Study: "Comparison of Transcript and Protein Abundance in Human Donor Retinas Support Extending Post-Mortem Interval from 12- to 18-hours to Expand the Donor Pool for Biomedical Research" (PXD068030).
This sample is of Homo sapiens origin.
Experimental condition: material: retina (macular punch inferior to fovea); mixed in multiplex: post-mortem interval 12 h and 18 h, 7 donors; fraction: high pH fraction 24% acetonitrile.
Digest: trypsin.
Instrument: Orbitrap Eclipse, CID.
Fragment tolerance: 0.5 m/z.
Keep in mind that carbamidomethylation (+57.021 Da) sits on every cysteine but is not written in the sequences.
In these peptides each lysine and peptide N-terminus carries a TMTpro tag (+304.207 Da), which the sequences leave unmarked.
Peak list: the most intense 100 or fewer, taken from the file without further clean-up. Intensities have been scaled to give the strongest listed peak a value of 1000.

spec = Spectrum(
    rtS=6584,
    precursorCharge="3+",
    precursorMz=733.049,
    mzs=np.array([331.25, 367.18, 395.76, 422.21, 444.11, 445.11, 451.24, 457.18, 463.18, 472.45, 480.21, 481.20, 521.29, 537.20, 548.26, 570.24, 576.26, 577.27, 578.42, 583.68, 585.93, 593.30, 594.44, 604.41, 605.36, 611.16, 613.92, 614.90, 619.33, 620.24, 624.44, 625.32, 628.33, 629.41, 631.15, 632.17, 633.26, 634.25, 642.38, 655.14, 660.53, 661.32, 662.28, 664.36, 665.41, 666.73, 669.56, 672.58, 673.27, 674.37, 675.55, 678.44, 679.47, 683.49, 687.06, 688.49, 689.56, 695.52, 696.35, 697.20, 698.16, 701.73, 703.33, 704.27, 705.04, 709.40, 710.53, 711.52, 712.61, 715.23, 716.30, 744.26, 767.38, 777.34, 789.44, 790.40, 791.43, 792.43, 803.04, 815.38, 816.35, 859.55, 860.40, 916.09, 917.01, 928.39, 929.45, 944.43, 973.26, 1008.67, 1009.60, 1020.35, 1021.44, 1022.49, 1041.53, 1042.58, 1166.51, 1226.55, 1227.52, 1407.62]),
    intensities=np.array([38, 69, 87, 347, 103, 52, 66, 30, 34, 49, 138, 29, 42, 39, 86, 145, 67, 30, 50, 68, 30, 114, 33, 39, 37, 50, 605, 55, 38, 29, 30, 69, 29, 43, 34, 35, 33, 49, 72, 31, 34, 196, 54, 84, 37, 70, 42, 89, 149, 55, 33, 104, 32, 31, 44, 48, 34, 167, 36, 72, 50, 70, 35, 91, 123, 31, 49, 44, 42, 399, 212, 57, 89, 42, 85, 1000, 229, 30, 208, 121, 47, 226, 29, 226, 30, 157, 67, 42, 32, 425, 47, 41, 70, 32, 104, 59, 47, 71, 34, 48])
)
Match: DAGIEPGPDTYLALLNAY
Confidence: very strong, 99%
Could also be: nothing close
Formula: C94[13C]7H154N20[15N]2O32
Theoretical neutral mass: 2196.1275 Da
From protein: Leucine-rich PPR motif-containing protein, mitochondrial (LRPPRC, P42704)
Protein positions: 260-277
Taxon: Homo sapiens
Observed mass: 2196.125 Da
Specificity: one end was not made by the enzyme
Order not fixed by the main ion series: D1-G3, P6-G7, P8-Y11, N16-A17
Peak assignments: 367.18 (y3), 480.21 (y4), 593.30 (y5), 664.36 (y6), 777.34 (y7), 1407.62 (y13), 548.26 (b3), 661.32 (b4), 790.40 (b5), 395.76 (b5++), 944.43 (b7), 767.38 (b12++), 803.04 (b13++), 859.55 (b14++), 916.09 (b15++), 1008.67 (b17++), 576.26 (y5-NH3), 1041.53 (b8 or y9), 481.20 (y4 13C), 577.27 (y5-NH3 13C), 594.44 (y5 13C), 662.28 (b4 13C), 665.41 (y6 13C), 791.43 (b5 13C)